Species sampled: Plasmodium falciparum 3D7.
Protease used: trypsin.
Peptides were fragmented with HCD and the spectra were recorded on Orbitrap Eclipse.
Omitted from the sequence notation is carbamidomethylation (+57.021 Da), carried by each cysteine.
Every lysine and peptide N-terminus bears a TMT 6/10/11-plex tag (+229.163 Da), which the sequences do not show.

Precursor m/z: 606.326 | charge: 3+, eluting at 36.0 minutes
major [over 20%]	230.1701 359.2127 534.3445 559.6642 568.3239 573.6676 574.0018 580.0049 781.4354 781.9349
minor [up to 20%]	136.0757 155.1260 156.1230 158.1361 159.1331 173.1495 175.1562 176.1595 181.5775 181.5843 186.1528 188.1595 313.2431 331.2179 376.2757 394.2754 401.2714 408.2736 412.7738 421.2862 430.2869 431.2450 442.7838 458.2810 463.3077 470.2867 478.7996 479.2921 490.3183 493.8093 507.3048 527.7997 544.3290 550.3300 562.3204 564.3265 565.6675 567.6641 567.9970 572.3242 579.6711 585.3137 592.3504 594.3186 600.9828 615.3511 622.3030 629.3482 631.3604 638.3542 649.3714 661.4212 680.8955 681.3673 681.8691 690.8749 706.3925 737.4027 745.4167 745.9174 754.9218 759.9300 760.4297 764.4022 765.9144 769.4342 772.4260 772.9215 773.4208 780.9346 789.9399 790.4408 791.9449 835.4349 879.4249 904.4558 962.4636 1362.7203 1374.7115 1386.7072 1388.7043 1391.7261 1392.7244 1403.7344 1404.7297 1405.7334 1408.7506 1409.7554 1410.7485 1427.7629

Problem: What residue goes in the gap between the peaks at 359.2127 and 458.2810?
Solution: The gap equals 99.0683 and corresponds to valine (V), which has a residue mass of 99.0684.

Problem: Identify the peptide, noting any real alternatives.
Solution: EVKS[+79.9663]ENESK
Estimated probability: 99%

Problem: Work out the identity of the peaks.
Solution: 230.1701 is intact tag, 573.6676 is parent-98^3, 359.2127 is b1, 376.2757 is y1, 463.3077 is y2, 331.2179 is a1, 706.3925 is y4, 458.2810 is b2, 904.4558 is y6-98, 442.7838 is b4-98^2, 592.3504 is y3, 408.2736 is b3^2, 430.2869 is a2, 631.3604 is y7-98^2, 507.3048 is b5-98^2, 680.8955 is y8-98^2, 835.4349 is y5, 564.3265 is b6-98^2

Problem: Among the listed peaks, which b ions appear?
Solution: b1, b2 and b3.

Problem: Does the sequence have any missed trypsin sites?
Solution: 1, C-terminal to K3.

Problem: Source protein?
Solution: Heat shock protein 86 family protein (PF3D7_0708500, Q8IC04), residues 452 to 460.